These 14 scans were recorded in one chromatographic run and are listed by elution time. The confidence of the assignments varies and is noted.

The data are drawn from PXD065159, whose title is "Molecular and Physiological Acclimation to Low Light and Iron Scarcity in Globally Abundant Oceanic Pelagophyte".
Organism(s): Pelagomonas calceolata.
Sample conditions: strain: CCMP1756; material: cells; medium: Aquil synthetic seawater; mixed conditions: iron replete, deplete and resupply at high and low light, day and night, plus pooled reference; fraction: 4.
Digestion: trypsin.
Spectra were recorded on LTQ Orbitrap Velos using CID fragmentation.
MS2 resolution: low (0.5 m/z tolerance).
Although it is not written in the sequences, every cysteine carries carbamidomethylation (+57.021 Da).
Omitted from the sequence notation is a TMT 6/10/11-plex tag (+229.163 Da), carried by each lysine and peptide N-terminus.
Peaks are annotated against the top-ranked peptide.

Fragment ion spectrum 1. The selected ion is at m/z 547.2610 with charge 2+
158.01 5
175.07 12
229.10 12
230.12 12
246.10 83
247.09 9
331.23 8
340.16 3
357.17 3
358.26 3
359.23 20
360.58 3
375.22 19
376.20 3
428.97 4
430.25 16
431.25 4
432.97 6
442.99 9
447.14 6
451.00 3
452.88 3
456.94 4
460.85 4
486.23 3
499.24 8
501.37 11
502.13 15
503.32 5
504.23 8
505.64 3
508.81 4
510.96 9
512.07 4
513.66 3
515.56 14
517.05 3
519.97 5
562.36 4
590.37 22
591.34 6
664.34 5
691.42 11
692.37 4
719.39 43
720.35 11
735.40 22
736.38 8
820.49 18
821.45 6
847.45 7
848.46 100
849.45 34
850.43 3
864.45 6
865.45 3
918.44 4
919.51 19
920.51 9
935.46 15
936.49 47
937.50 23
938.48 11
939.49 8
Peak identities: 175.07: y(1); 229.10: y(2)-NH3; 246.10: y(2); 331.23: a(1); 357.17: y(3)-H2O; 358.26: y(3)-NH3; 359.23: b(1); 375.22: y(3); 376.20: y(3) M+1; 430.25: b(2); 431.25: b(2) M+1; 486.23: y(4)-H2O; 504.23: y(4); 562.36: a(3); 590.37: b(3); 591.34: b(3) M+1; 664.34: y(5); 691.42: a(4); 719.39: b(4); 720.35: b(4) M+1; 735.40: y(6); 736.38: y(6) M+1; 848.46: b(5); 849.45: b(5) M+1; 919.51: b(6); 920.51: b(6) M+1
Assignment: EACEEAR
Conf.: 0.95
Calculated monoisotopic mass: 1092.5073 Da
Cleavages seen: 6 of 6
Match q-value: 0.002
Precursor neutral mass: 1092.507 Da

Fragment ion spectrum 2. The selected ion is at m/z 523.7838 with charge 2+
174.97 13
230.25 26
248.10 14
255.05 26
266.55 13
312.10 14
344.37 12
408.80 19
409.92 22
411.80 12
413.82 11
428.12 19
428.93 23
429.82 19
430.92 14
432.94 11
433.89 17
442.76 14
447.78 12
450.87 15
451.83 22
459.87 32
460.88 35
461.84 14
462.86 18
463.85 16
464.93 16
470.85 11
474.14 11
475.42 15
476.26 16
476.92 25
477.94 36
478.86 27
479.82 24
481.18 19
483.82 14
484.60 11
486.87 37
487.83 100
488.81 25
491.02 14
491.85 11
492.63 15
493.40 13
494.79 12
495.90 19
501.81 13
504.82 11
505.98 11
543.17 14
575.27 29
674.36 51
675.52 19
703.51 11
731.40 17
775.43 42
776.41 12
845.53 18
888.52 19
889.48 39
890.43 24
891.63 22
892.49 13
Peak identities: 174.97: y(1); 344.37: b(1); 476.26: a(2); 543.17: y(5); 575.27: b(3); 674.36: b(4); 675.52: b(4) M+1; 703.51: y(6); 775.43: b(5); 776.41: b(5) M+1
Assignment: NCAVTPR
Conf.: 0.85
Other contenders: none of these, 0.15
Calculated monoisotopic mass: 1045.5542 Da
Cleavages seen: 6 of 6
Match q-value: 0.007
Precursor neutral mass: 1045.553 Da

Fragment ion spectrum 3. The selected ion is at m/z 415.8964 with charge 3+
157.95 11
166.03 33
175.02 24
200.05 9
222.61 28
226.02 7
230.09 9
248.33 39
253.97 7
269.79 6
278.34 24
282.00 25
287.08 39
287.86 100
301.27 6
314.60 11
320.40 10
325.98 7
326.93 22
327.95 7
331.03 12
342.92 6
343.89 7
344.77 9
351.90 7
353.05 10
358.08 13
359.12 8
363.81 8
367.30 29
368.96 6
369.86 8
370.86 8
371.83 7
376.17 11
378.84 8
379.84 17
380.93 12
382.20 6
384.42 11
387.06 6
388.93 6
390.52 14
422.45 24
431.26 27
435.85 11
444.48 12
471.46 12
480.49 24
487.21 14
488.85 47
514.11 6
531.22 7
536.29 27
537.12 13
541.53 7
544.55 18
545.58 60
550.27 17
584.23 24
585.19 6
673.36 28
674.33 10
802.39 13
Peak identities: 166.03: y(2)++; 175.02: y(1); 253.97: y(6)+++; 287.08: y(4)++; 331.03: y(2) or a(1); 344.77: y(5)++; 444.48: y(7)++ or y(3); 487.21: b(2); 536.29: b(7)++; 673.36: b(4); 674.33: b(4) M+1; 802.39: b(5)
Assignment: EQADEIRR
Conf.: 0.90
Calculated monoisotopic mass: 1244.6676 Da
Cleavages seen: 6 of 7
Precursor neutral mass: 1244.667 Da

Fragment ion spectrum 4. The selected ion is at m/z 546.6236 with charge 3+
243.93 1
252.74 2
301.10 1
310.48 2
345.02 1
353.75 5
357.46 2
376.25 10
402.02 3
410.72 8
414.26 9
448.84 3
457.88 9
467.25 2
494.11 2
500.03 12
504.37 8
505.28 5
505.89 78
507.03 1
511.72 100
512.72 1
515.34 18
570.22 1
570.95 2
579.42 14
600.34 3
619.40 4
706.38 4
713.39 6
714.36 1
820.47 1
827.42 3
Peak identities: no assignments
Assignment: not identified
Precursor neutral mass: 1636.849 Da

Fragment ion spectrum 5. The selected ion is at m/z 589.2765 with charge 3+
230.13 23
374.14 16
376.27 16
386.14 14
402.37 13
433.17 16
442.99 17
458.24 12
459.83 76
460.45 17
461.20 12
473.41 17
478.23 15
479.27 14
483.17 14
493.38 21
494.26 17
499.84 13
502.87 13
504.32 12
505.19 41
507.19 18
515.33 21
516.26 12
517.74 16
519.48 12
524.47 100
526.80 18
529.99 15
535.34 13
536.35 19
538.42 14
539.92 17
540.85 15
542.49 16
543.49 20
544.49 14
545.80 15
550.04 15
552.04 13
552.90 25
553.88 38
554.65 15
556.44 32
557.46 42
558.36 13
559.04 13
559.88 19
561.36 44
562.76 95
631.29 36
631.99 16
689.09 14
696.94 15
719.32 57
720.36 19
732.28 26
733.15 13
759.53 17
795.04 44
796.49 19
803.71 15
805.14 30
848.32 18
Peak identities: 374.14: y(3); 459.83: y(7)++ or y(11)+++; 473.41: y(4); 505.19: b(2); 524.47: y(8)++; 631.29: y(10)++; 689.09: y(11)++; 696.94: b(9)++; 719.32: b(4); 720.36: b(4) M+1; 732.28: b(10)++; 796.49: b(11)++; 848.32: b(5)
Assignment: CDVDECREVAQR
Conf.: 0.90
Calculated monoisotopic mass: 1764.8086 Da
Cleavages seen: 8 of 11
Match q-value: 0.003
Precursor neutral mass: 1764.808 Da

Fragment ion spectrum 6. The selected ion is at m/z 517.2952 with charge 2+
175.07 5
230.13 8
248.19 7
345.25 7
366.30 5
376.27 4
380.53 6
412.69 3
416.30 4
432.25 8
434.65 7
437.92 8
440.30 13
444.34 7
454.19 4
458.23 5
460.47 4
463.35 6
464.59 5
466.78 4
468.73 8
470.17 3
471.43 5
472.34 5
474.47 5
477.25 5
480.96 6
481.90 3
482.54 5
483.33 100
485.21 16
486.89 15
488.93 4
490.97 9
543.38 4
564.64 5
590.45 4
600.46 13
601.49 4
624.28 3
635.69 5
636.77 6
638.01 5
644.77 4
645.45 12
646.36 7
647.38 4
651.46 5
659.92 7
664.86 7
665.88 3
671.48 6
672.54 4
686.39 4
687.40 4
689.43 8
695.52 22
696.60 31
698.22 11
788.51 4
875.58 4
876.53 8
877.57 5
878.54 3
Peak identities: 444.34: b(2); 543.38: b(3); 590.45: y(6); 600.46: b(4); 601.49: b(4) M+1; 689.43: y(7)
Assignment: DVVGATSR
Conf.: 0.90
Calculated monoisotopic mass: 1032.5767 Da
Cleavages seen: 4 of 7
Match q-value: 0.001
Precursor neutral mass: 1032.576 Da

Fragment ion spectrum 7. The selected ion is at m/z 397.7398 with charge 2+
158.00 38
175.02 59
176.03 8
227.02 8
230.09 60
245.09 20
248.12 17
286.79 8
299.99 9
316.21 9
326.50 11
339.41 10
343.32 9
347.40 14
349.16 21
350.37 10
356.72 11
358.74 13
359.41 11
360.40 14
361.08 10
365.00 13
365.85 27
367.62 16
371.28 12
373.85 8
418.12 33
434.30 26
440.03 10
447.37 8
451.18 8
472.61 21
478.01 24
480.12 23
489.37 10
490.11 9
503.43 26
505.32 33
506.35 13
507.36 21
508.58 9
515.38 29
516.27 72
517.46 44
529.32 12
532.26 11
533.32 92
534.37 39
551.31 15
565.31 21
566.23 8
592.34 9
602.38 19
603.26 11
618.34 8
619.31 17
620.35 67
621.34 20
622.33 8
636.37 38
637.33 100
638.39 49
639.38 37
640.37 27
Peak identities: no assignments
Assignment: unknown
Precursor neutral mass: 793.465 Da

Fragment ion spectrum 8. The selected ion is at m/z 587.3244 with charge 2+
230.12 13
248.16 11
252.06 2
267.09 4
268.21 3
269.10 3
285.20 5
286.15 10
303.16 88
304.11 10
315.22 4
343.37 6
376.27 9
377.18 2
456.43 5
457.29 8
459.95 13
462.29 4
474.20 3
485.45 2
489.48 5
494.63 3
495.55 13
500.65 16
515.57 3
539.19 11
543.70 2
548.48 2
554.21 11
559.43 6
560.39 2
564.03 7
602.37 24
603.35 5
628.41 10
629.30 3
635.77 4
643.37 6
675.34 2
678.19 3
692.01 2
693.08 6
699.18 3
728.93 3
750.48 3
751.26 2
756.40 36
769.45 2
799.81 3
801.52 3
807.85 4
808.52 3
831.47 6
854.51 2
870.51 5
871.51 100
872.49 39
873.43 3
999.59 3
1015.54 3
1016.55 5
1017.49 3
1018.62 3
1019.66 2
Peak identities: 285.20: y(2)-H2O; 286.15: y(2)-NH3; 303.16: y(2); 315.22: a(1); 343.37: b(1); 457.29: b(2); 554.21: b(3)-H2O; 602.37: y(5); 603.35: y(5) M+1; 643.37: b(4); 756.40: b(5); 831.47: y(7); 854.51: b(6)-NH3; 871.51: b(6); 872.49: b(6) M+1; 999.59: b(7)
Assignment: INDALDQR
Conf.: 0.90
Calculated monoisotopic mass: 1172.6352 Da
Cleavages seen: 7 of 7
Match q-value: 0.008
Precursor neutral mass: 1172.634 Da

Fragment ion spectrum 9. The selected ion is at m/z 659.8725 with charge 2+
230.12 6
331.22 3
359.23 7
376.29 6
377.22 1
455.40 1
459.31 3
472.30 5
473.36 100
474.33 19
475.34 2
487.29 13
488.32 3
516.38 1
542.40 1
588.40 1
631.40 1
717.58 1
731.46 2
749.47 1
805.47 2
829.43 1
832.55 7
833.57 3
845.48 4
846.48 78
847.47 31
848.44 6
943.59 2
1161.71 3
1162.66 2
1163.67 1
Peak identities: 331.22: a(1); 376.29: y(1); 377.22: y(1) M+1; 455.40: y(2)-H2O; 459.31: a(2); 473.36: y(2); 474.33: y(2) M+1; 487.29: b(2); 488.32: b(2) M+1; 588.40: y(3); 731.46: b(4); 829.43: b(5)-NH3; 832.55: y(5); 833.57: y(5) M+1; 846.48: b(5); 847.47: b(5) M+1
Assignment: EQPFDPK
Conf.: 0.85
Other contenders: none of these, 0.15
Calculated monoisotopic mass: 1317.7334 Da
Cleavages seen: 4 of 6
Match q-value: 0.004
Precursor neutral mass: 1317.730 Da

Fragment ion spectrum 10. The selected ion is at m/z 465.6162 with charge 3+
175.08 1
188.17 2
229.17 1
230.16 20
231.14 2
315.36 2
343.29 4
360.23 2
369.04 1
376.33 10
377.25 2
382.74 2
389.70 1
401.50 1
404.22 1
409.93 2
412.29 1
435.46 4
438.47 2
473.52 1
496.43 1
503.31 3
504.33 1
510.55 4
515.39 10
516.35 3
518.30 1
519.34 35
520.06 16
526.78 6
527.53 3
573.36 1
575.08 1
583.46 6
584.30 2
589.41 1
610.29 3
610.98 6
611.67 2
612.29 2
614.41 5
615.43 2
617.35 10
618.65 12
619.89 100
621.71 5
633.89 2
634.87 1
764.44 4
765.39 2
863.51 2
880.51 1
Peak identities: 343.29: b(1); 376.33: y(1); 377.25: y(1) M+1; 503.31: b(2); 504.33: b(2) M+1; 510.55: b(6)++; 515.39: y(2)-NH3; 516.35: y(2)-NH3 M+1; 526.78: y(6)++; 614.41: y(3)-NH3; 615.43: y(3)-NH3 M+1; 617.35: b(3); 764.44: b(4); 765.39: b(4) M+1; 863.51: b(5)
Assignment: ICNFVRK
Conf.: 0.85
Other contenders: none of these, 0.15
Calculated monoisotopic mass: 1393.8270 Da
Cleavages seen: 6 of 6
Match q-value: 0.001
Precursor neutral mass: 1393.827 Da

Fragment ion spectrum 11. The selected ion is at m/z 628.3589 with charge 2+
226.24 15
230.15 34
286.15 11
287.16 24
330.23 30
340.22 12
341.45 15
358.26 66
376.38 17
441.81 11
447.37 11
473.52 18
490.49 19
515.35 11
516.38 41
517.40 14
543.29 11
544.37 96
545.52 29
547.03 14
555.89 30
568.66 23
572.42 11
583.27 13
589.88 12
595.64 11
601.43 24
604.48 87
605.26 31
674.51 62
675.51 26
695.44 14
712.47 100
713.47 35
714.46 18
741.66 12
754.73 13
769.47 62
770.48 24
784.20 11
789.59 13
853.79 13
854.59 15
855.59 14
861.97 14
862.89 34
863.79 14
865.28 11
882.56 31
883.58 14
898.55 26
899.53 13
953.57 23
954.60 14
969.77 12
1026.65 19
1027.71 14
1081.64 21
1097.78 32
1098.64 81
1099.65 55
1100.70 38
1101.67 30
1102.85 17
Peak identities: 287.16: b(1); 330.23: a(2); 340.22: b(2)-H2O; 358.26: b(2); 516.38: a(3); 544.37: b(3); 545.52: b(3) M+1; 695.44: y(6)-NH3; 712.47: y(6); 713.47: y(6) M+1; 769.47: b(5); 770.48: b(5) M+1; 854.59: a(6); 882.56: b(6); 883.58: b(6) M+1; 898.55: y(7); 899.53: y(7) M+1; 953.57: b(7); 954.60: b(7) M+1; 1081.64: b(8)
Assignment: GAWPQIAQR
Conf.: 0.98
Calculated monoisotopic mass: 1254.7036 Da
Cleavages seen: 7 of 8
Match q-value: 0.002
Precursor neutral mass: 1254.703 Da

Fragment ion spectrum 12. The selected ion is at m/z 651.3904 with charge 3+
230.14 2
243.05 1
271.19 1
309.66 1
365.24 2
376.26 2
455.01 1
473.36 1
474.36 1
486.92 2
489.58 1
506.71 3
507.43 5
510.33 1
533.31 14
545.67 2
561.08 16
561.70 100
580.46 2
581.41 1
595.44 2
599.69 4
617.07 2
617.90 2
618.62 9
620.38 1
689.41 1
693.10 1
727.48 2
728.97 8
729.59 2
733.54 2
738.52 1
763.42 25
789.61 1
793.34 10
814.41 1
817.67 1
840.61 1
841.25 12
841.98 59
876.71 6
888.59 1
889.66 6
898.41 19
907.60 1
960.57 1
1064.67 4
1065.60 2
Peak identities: no assignments
Assignment: no peptide assigned
Precursor neutral mass: 1951.149 Da

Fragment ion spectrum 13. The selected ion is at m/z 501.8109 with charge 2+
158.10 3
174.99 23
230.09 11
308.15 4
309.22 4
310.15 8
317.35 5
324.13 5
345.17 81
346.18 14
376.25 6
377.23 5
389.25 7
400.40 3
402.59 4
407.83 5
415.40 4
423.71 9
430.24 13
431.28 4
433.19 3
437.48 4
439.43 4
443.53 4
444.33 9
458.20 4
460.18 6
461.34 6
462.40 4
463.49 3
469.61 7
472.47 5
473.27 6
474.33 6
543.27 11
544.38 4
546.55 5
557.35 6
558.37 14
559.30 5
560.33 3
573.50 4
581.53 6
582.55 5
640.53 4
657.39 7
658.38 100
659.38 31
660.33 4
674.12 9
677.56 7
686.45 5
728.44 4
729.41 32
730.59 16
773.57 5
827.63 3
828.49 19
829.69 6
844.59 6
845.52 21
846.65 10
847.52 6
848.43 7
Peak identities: 158.10: y(1)-NH3; 174.99: y(1); 345.17: y(3); 430.24: b(2); 431.28: b(2) M+1; 460.18: y(4); 543.27: b(3); 544.38: b(3) M+1; 658.38: b(4); 659.38: b(4) M+1; 686.45: y(6); 729.41: b(5); 730.59: b(5) M+1; 828.49: b(6); 829.69: b(6) M+1
Assignment: SIIDAVR
Conf.: 0.80
Other contenders: SLLDAVR, 0.10
Precursor neutral mass: 1001.607 Da

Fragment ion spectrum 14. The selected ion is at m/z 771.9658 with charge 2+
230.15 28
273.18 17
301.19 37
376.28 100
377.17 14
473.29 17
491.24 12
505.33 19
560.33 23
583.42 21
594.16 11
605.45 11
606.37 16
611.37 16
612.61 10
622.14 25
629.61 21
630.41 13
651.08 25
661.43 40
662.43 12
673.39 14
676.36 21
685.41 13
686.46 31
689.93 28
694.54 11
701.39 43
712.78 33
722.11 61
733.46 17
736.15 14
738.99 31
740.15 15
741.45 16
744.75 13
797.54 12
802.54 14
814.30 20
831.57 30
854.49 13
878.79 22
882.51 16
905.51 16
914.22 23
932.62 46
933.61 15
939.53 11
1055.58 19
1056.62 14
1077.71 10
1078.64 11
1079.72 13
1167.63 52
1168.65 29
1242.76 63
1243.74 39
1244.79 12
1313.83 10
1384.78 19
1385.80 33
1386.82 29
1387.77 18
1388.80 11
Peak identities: 273.18: a(1); 301.19: b(1); 376.28: y(1); 377.17: y(1) M+1; 473.29: y(2)-H2O; 491.24: y(2); 583.42: a(4); 611.37: b(4); 622.14: y(10)++; 661.43: y(4); 662.43: y(4) M+1; 741.45: a(6); 831.57: y(6); 882.51: b(7); 932.62: y(7); 933.61: y(7) M+1; 939.53: b(8); 1167.63: b(10); 1168.65: b(10) M+1; 1242.76: y(10); 1243.74: y(10) M+1
Assignment: APNVTGLGLDK
Conf.: 0.90
Calculated monoisotopic mass: 1541.9183 Da
Cleavages seen: 7 of 10
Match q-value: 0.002
Precursor neutral mass: 1541.917 Da